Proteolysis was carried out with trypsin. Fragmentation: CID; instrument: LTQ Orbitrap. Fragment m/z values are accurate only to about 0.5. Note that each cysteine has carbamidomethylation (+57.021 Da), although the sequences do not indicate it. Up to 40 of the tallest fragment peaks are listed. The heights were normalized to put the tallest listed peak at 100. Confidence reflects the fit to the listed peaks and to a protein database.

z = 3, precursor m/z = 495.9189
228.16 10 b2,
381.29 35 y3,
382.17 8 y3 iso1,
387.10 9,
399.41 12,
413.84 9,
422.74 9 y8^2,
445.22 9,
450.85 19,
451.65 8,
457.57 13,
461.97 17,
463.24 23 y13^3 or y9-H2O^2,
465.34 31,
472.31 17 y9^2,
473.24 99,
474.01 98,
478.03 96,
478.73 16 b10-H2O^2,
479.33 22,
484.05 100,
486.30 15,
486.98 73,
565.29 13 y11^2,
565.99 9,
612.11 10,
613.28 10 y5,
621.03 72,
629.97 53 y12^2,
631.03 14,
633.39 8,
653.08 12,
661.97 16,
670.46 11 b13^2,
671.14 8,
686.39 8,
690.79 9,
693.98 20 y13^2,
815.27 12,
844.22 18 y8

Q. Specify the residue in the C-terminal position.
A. K, that is, lysine.

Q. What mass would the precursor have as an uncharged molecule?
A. A neutral mass of 1484.735 Da follows from (m/z − 1.00728) × 3.

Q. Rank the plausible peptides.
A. VKEGEVGSSTMPHK (confidence 99%)

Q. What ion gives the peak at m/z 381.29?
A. At m/z 381.29: y3, corresponding to the last 3 residues (PHK), charge 1+.

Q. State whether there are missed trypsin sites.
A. After K2; 1 in total.

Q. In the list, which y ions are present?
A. y3, y5, y8, y9, y11, y12 and y13.

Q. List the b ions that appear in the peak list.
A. b2 and b13.